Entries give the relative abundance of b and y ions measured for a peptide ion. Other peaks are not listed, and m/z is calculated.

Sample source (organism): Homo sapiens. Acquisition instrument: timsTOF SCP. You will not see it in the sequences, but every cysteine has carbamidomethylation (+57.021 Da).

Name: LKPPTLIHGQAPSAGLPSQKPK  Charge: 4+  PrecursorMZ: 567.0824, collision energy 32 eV
(342.706,1000) <y6^2+>
(372.261,543) <y3>
(500.319,179) <y4>
(555.319,736) <y11^2+>
(578.846,686) <b11^2+>
(587.351,829) <y5>
(684.404,686) <y6>
(734.917,807) <b15^2+>
(751.907,171) <y15^2+>
(797.488,600) <y7>
(915.515,579) <y18^2+>
(925.547,407) <y9>

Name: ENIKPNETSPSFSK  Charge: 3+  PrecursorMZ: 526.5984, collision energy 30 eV
(283.153,399) <y5^2+>
(357.177,344) <b3>
(377.193,337) <y7^2+>
(381.213,347) <y3>
(413.209,302) <b7^2+>
(463.733,220) <b8^2+>
(468.245,412) <y4>
(507.249,426) <b9^2+>
(547.262,375) <y10^2+>
(565.298,1000) <y5>
(582.325,296) <b5>
(611.309,842) <y11^2+>
(652.330,509) <y6>
(667.851,354) <y12^2+>
(696.367,275) <b6>
(724.873,388) <y13^2+>
(753.378,309) <y7>

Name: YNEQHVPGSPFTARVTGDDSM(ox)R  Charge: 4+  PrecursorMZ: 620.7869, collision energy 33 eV
(278.114,479) <b2>
(320.124,483) <y5^2+>
(336.640,502) <b5^2+>
(407.156,507) <b3>
(409.186,316) <y3>
(463.212,742) <b8^2+>
(524.213,383) <y4>
(526.743,455) <y9^2+>
(535.215,416) <b4>
(562.262,440) <y10^2+>
(612.786,627) <y11^2+>
(639.240,431) <y5>
(672.274,507) <b5>
(679.312,349) <b12^2+>
(686.320,737) <y12^2+>
(696.262,196) <y6>
(734.846,684) <y13^2+>
(771.342,493) <b6>
(778.362,43) <y14^2+>
(797.309,196) <y7>
(806.873,234) <y15^2+>
(855.399,1000) <y16^2+>
(904.933,387) <y17^2+>
(921.450,502) <b17^2+>
(925.416,273) <b8>
(1012.448,129) <b9>

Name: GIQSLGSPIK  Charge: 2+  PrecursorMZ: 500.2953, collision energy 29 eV
(357.250,834) <y3>
(386.203,594) <b4>
(444.282,586) <y4>
(501.303,1000) <y5>
(614.387,602) <y6>
(701.419,962) <y7>
(829.478,880) <y8>

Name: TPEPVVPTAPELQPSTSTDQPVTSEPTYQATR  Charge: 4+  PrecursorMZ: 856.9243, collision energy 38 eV
(347.204,688) <y3>
(475.262,792) <y4>
(524.271,604) <b5>
(623.340,858) <b6>
(836.426,679) <y7>
(892.477,358) <b9>
(1033.487,1000) <y19^2+>
(1052.501,830) <y9>
(1118.573,632) <b11>
(1153.548,651) <y10>
(1349.670,85) <y12>

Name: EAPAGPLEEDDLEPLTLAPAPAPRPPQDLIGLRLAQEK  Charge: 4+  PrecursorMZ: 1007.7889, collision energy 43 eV
(426.198,796) <b5>
(514.317,1000) <y9^2+>
(636.335,593) <b7>
(765.378,500) <b8>
(894.420,519) <b9>
(1000.076,685) <y18^2+>
(1027.626,731) <y9>
(1084.121,611) <y20^2+>
(1119.640,879) <y21^2+>
(1226.705,629) <y23^2+>
(1366.601,324) <b13>
(1576.738,278) <b15>

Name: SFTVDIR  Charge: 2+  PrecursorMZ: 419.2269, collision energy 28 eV
(288.203,949) <y2>
(336.155,320) <b3>
(403.230,348) <y3>
(502.298,949) <y4>
(603.346,1000) <y5>

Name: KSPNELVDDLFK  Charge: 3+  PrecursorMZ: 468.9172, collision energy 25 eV
(294.181,568) <y2>
(427.230,593) <b4>
(522.292,629) <y4>
(556.273,1000) <b5>
(556.285,358) <b10^2+>
(637.319,673) <y5>
(669.357,389) <b6>
(736.388,586) <y6>
(849.472,469) <y7>

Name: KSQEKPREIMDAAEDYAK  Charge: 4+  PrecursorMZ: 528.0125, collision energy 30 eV
(344.193,507) <b3>
(381.213,625) <y3>
(496.240,397) <y4>
(548.809,493) <b9^2+>
(601.330,1000) <b5>
(614.329,596) <b10^2+>
(625.283,625) <y5>
(628.279,721) <y11^2+>
(671.843,537) <b11^2+>
(696.320,294) <y6>
(706.330,537) <y12^2+>
(742.880,691) <b13^2+>
(767.357,801) <y7>
(882.384,265) <y8>

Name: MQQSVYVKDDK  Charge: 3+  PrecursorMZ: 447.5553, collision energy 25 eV
(262.140,756) <y2>
(302.669,1000) <y5^2+>
(377.167,834) <y3>
(388.165,400) <b3>
(433.735,542) <y7^2+>
(475.197,410) <b4>
(477.251,390) <y8^2+>
(505.262,668) <y4>
(540.263,102) <b9^2+>
(541.280,424) <y9^2+>
(574.265,419) <b5>
(604.330,532) <y5>
(737.329,249) <b6>
(767.393,576) <y6>
(866.462,454) <y7>
(953.494,268) <y8>
(964.492,332) <b8>

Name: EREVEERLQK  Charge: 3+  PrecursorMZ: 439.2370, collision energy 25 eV
(286.151,197) <b2>
(337.203,184) <y5^2+>
(388.255,229) <y3>
(401.725,265) <y6^2+>
(415.194,457) <b3>
(451.259,160) <y7^2+>
(464.728,523) <b7^2+>
(514.262,541) <b4>
(515.780,237) <y8^2+>
(521.270,419) <b8^2+>
(544.357,188) <y4>
(585.299,1000) <b9^2+>
(593.831,167) <y9^2+>
(643.305,485) <b5>
(673.399,218) <y5>
(772.347,205) <b6>
(802.442,158) <y6>

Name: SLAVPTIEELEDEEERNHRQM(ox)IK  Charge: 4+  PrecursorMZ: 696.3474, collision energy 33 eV
(272.160,721) <b3>
(371.229,574) <b4>
(535.291,566) <y4>
(549.801,610) <y8^2+>
(691.392,427) <y5>
(743.365,779) <y11^2+>
(800.878,581) <y12^2+>
(828.451,265) <y6>
(865.400,956) <y13^2+>
(921.942,265) <y14^2+>
(986.463,1000) <y15^2+>
(1050.984,632) <y16^2+>
(1107.526,890) <y17^2+>
(1206.577,346) <y19^2+>

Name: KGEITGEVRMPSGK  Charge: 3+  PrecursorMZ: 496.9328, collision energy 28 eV
(265.153,993) <b5^2+>
(387.718,176) <y7^2+>
(388.219,803) <y4>
(428.250,338) <b4>
(531.274,1000) <y10^2+>
(587.816,958) <y11^2+>
(643.332,739) <b12^2+>
(652.337,535) <y12^2+>
(671.843,796) <b13^2+>
(680.848,768) <y13^2+>
(903.472,394) <y8>
(960.493,373) <y9>
(1061.541,373) <y10>

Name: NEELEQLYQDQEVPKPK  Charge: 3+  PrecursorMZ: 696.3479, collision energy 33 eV
(244.093,245) <b2>
(244.166,500) <y2>
(372.261,362) <y3>
(373.135,653) <b3>
(469.313,612) <y4>
(470.759,714) <y8^2+>
(486.219,403) <b4>
(534.788,745) <y9^2+>
(568.382,337) <y5>
(615.262,536) <b5>
(616.320,633) <y10^2+>
(672.862,658) <y11^2+>
(697.424,1000) <y6>
(736.891,673) <y12^2+>
(743.321,495) <b6>
(801.412,495) <y13^2+>
(825.483,475) <y7>
(856.405,566) <b7>
(857.954,373) <y14^2+>
(922.475,719) <y15^2+>
(940.510,357) <y8>
(1019.468,388) <b8>
(1068.568,322) <y9>
(1344.716,316) <y11>